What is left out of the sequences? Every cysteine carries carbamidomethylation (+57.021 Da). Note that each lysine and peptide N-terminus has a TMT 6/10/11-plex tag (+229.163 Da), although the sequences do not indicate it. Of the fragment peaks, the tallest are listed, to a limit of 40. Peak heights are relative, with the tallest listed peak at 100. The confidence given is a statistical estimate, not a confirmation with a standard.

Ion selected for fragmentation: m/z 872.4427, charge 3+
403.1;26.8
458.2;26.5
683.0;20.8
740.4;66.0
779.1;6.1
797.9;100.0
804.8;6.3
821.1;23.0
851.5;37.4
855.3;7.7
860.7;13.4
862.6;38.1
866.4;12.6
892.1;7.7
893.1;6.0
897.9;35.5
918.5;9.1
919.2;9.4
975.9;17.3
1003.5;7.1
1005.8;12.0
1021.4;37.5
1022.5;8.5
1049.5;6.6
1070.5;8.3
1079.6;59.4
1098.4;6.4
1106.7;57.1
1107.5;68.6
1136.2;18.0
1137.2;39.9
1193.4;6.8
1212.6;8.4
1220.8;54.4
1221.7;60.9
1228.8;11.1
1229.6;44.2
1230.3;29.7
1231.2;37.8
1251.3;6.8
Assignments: y3 +LDR = 403.1, y6 +NFD = 779.1, y8 +EL = 1021.4, y10 +DD = 1251.3, y11^2+ +K = 804.8, y12^2+ +W = 897.9, y14^2+ +SE = 1005.8, y15^2+ +F = 1079.6, y16^2+ +D = 1137.2, b2 +ID = 458.2, b7^2+ = 683.0, b8^2+ +D = 740.4, b9^2+ +D = 797.9, b10^2+ +E = 862.6, b11^2+ +L = 919.2, b12^2+ +N = 975.9, b13^2+ +F = 1049.5, b14^2+ +D = 1107.5, b16^2+ +LD = 1220.8, y8-18 = 1003.5, y15-18^2+ = 1070.5, p-18^3+ = 866.4, y8 M+1 = 1022.5
Top candidate: IDFSEWKDDELNFDLDR [very high]
Molecular formula: C112[13C]8H177N25[15N]2O38; Calculated mass: 2614.2957 Da; Matched intensity: 64%; Cleavages seen: 14 of 16; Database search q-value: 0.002; From protein: E3 ubiquitin-protein ligase MGRN1 (Mgrn1, Q9D074); Taxon: Mus musculus; Observed mass: 2614.306 Da; Order not shown by the fragments: S4-E5, L15-D16

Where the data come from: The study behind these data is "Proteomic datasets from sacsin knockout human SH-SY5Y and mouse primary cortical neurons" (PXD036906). Sampled organism(s): Mus musculus. Peptides were produced with trypsin as the protease. Tandem mass spectra were obtained by CID. Fragments were measured at unit resolution, so match them within 0.5 m/z.